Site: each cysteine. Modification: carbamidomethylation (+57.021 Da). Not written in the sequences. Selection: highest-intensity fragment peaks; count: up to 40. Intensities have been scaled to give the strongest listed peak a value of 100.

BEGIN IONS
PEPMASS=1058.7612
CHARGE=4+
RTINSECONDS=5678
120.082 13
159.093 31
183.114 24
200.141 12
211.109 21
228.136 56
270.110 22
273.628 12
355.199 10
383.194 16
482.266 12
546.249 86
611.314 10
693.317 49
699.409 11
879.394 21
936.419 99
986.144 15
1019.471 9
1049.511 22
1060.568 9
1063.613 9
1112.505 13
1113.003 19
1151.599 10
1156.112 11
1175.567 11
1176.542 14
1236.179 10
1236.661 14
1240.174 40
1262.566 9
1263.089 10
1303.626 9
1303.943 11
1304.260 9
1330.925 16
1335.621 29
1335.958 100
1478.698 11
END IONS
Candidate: LNPGDIVELTKAEAEQNWWEGRNTSTNEIGWFPCNR (0.90)
Calculated monoisotopic mass: 4230.9818 Da | Precursor mass error: +8.0 ppm | Intensity explained: 71% | Bonds covered: 9 of 35 | From protein: Proto-oncogene vav (VAV1, P15498) | Location: 619-654 | Protein's organism: Homo sapiens | Neutral mass: 4231.016 Da | Order not shown by the fragments: L1-N2, P3-Q16, N17-W18, E20-E28, P33-R36
Peak labels: 120.08 is imm F; 159.09 is imm W; 200.14 is a2; 211.11 is b2-NH3; 228.14 is b2; 270.11 is internal-PGD; 273.63 is y4++; 383.19 is internal-PGDI; 482.27 is internal-PGDIV; 546.25 is y4; 693.32 is y5; 879.39 is y6; 936.42 is y7; 1019.47 is y17++; 1049.51 is y8; 1112.51 is y18++; 1113.00 is y18++ isotope; 1262.57 is y20++; 1335.62 is y34+++; 1335.96 is y34+++ isotope

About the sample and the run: Taxonomy: Homo sapiens. Sample details: extract: whole proteome; method: triplex SILAC (light/medium/heavy), basic reversed-phase fractionation, Q Exactive; silac mix: light DMSO, medium lenalidomide 1 uM, heavy lenalidomide 10 uM; fraction: 20. Cleavage enzyme: trypsin. Fragmentation = HCD.